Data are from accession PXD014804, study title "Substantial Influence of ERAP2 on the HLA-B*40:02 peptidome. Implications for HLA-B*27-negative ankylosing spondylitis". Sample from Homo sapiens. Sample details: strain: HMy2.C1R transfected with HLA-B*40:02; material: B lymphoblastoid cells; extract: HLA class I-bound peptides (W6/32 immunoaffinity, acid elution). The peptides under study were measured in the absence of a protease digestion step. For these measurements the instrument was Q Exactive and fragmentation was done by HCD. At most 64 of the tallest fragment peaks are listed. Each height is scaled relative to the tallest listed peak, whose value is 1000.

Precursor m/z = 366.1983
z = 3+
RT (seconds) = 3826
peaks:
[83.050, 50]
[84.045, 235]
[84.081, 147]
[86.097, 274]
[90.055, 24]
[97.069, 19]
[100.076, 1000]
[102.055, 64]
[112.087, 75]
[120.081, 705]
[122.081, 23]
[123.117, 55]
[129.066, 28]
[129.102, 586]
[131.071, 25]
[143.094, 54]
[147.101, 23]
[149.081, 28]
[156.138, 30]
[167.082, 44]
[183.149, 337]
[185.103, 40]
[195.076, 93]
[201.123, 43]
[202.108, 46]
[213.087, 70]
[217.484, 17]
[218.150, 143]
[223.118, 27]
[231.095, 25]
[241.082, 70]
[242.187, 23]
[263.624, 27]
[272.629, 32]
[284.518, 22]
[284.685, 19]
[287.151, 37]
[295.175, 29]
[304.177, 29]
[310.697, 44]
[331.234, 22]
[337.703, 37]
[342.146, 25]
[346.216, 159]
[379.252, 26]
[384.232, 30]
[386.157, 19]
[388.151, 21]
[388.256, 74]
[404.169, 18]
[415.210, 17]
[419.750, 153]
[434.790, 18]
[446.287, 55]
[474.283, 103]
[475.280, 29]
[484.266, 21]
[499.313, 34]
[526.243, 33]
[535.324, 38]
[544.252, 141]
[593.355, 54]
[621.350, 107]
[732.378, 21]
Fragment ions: 84.05 (imm E-H2O), 84.08 (imm K-NH3), 86.10 (imm L/I), 90.06 (y1), 102.06 (a1), 112.09 (imm R-NH3), 120.08 (imm F), 201.12 (y2-NH3), 218.15 (y2), 231.10 (a2), 241.08 (b2-H2O), 272.63 (b4-H2O++), 331.23 (y3), 337.70 (y6-NH3++), 346.22 (y6++), 388.15 (b3-H2O), 388.26 (y4), 419.75 (y7++), 474.28 (int(RFGI)), 535.32 (y5), 544.25 (b4-H2O)
Putative IDs:
- EEFRFGIKA | almost certain, 99%
Elemental formula: C51H77N13O14 | Mass error: +1.6 ppm | Explained intensity: 44% | Bond coverage: 7 of 8 | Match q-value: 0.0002 | Source protein: HAUS augmin-like complex subunit 1 (HAUS1, Q96CS2) | Residues: 190-198